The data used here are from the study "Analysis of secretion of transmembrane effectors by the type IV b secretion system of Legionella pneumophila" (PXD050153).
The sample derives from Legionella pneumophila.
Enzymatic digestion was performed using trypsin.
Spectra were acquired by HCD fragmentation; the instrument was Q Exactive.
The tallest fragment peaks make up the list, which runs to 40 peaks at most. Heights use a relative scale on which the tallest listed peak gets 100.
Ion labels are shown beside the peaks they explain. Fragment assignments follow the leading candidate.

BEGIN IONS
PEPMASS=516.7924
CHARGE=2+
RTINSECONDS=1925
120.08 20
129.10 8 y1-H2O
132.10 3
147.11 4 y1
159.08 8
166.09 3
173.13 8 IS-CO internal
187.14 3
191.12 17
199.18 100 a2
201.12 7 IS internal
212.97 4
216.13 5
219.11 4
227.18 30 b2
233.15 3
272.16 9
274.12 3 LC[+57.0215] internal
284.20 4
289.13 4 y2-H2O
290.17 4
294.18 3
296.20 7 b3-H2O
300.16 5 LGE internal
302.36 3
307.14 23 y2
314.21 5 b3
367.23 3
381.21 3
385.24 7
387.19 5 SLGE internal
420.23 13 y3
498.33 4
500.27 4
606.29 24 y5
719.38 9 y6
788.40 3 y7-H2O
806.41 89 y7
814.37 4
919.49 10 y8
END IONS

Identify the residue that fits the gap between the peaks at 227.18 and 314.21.
The gap comes to 87.03. The residue that fits is serine (S), residue mass 87.03.

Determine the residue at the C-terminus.
Lysine (K)

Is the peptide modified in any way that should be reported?
Yes. Reportable: carbamidomethylation on C8.

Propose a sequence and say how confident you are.
IISLGELC[+57.0215]K
ID confidence: very strong, 99%
Could also be: nothing close